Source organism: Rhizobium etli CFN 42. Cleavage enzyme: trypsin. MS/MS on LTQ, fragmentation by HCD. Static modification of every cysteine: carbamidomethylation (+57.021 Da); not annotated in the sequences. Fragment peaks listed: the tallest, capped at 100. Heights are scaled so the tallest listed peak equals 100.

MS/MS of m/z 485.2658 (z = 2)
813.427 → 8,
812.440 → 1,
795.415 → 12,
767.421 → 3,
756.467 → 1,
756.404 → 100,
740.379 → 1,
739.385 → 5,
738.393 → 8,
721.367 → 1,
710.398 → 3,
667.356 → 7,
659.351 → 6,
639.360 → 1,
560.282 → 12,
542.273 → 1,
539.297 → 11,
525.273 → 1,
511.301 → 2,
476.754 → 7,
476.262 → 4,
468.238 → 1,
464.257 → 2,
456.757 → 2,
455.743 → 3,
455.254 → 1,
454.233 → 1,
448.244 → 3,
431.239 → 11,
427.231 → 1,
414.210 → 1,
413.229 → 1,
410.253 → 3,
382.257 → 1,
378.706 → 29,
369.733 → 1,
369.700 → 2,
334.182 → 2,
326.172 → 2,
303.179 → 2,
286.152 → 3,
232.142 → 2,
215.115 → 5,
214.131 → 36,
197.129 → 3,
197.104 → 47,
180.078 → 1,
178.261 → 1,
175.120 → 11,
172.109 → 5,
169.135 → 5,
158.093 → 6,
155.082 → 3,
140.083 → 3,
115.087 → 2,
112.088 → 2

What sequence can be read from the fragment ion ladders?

Precursor: m/z 485.2658; charge: 2+; neutral mass: 968.517 Da.

y ladder as read from the C-terminus, with water plus a proton (19.018) as the base:
y1 175.120: +156.102 = R
y2 232.142: +57.022 = G
y3 303.179: +71.037 = A
y4 431.239: +128.060 = Q
y5 560.282: +129.043 = E
y6 659.351: +99.069 = V
y7 756.404: +97.053 = P
From the end of the y ladder to the whole peptide (MH+): 213.12 = a gap consistent with G + R, or N + V

The b ions, taken from the N-terminus, build up from a proton (1.007):
b2 214.131: +213.124 = a gap consistent with G + R, or N + V
b4 410.253: +196.122 = a gap consistent with P + V
b5 539.297: +129.044 = E
b6 667.356: +128.059 = Q
b7 738.393: +71.037 = A
b8 795.415: +57.022 = G
Subtracting water and the last b ion from MH+: 156.10 = R

What the steps support is [gap 213.124]PVEQAGR; they leave the rest open.

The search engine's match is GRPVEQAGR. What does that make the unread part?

213.124 = GR (calculated 213.123)
The peptide's calculated mass is 968.515 Da.

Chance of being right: 99%
Fragment ions: {"112.09": "R-NH3 immonium", "158.09": "y1-NH3+", "169.14": "int PV-CO", "175.12": "y1+", "197.10": "b2-NH3+", "197.13": "int PV", "214.13": "b2+", "215.12": "y2-NH3+", "232.14": "y2+", "286.15": "y3-NH3+", "303.18": "y3+", "326.17": "int PVE", "334.18": "b6++", "369.70": "b7++", "378.71": "y7++", "382.26": "a4+", "410.25": "b4+", "413.23": "y4-H2O+", "414.21": "y4-NH3+", "431.24": "y4+", "448.24": "y8-NH3++", "454.23": "int PVEQ", "456.76": "y8++", "476.26": "prec-H2O++", "476.75": "prec-NH3++", "511.30": "a5+", "525.27": "int PVEQA", "539.30": "b5+", "542.27": "y5-H2O+", "560.28": "y5+", "639.36": "a6+", "659.35": "y6+", "667.36": "b6+", "710.40": "a7+", "721.37": "b7-NH3+", "738.39": "b7+", "756.40": "y7+", "767.42": "a8+", "795.42": "b8+"}